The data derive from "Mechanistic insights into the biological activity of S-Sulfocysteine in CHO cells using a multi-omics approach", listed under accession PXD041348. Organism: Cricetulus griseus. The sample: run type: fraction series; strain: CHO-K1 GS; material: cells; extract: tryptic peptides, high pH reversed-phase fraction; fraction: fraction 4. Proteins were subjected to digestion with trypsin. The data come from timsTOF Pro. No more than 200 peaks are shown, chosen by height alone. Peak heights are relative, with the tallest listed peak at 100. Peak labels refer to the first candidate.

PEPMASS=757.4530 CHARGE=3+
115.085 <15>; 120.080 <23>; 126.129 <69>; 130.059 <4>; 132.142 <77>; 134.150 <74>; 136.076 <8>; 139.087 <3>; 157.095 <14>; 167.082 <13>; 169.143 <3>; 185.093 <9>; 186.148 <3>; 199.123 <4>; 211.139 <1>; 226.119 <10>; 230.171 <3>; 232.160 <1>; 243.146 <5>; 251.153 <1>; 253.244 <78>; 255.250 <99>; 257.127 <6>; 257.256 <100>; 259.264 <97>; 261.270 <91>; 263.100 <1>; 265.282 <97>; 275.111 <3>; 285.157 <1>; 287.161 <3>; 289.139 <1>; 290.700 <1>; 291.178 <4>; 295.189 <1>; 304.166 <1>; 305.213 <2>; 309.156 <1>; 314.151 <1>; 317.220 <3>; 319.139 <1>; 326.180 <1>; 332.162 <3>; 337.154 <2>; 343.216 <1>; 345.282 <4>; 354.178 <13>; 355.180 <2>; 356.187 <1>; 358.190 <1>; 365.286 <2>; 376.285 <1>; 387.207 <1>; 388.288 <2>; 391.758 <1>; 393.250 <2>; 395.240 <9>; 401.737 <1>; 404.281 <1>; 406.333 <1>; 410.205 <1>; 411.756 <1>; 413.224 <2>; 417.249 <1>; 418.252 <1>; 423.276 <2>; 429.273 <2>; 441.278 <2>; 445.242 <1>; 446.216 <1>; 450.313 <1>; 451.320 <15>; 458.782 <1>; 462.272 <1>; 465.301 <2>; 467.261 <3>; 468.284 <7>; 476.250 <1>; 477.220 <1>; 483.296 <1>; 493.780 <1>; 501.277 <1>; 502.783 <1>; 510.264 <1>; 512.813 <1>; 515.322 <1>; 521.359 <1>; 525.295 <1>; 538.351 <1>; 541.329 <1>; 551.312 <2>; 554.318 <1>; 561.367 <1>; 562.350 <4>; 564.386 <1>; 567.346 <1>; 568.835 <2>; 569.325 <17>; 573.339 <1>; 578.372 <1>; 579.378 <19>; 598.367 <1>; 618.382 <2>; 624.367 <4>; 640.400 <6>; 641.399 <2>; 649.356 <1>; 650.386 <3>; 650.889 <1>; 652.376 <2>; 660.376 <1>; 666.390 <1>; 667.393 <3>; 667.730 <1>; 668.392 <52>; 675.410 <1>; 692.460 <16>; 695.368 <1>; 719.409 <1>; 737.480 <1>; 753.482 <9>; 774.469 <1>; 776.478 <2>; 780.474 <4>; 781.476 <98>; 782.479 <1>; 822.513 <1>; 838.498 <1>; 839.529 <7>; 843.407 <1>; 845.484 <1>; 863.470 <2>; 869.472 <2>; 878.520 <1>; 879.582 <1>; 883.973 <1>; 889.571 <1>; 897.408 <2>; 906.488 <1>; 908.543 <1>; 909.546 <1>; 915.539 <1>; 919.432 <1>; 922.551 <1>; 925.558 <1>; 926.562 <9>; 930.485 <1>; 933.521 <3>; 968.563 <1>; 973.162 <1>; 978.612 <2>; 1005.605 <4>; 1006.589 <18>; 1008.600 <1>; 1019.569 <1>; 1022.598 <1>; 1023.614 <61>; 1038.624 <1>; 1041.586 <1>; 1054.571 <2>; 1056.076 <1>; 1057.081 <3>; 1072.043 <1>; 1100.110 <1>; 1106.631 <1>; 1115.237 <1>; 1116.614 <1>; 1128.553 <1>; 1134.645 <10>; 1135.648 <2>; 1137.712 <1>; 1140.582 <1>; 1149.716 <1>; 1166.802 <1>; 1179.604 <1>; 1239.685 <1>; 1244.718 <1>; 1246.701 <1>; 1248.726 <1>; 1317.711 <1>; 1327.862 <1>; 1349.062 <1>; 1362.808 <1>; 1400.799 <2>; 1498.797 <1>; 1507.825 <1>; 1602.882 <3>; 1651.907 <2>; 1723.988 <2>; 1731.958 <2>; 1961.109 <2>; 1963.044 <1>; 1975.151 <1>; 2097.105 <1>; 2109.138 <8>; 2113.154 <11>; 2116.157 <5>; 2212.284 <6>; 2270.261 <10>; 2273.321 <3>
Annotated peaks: F immonium = 120.080 | reporter = 126.129 | reporter = 132.142 | reporter = 134.150 | Y immonium = 136.076 | whole tag = 305.213 | int PSF-H2O = 314.151 | int PSF = 332.162 | int PQQ = 354.178 | int PQQ isotope = 355.180 | int PQQ 2nd isotope = 356.187 | y4-NH3 2+ = 411.756 | int IPSF = 445.242 | y1 = 451.320 | int LPQQ = 467.261 | int SFLQ = 476.250 | a2 = 541.329 | b2-H2O = 551.312 | y2-H2O = 561.367 | y2-NH3 = 562.350 | b2 = 569.325 | y2 = 579.378 | y8-NH3 2+ = 624.367 | a3 = 640.400 | a3 isotope = 641.399 | b3-H2O = 650.386 | b3 = 668.392 | y3 = 692.460 | a4 = 753.482 | b4 = 781.476 | b4 isotope = 782.479 | y4 = 839.529 | y5-H2O = 908.543 | y5-H2O isotope = 909.546 | y5 = 926.562 | y6-H2O = 1005.605 | b6 = 1006.589 | y6 = 1023.614 | b7 = 1134.645 | b7 isotope = 1135.648
Sequences that fit:
1. [TMTpro]-YTVLPQQIPSFLQK[TMTpro]: 99%
Theoretical neutral mass: 2269.3331 Da; Precursor error: +1.8 ppm; Matched intensity: 42%; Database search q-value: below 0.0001; Taxon: Cricetulus griseus; Precursor neutral mass: 2269.337 Da; Order not fixed by the main ion series: Y1-T2, P5-Q6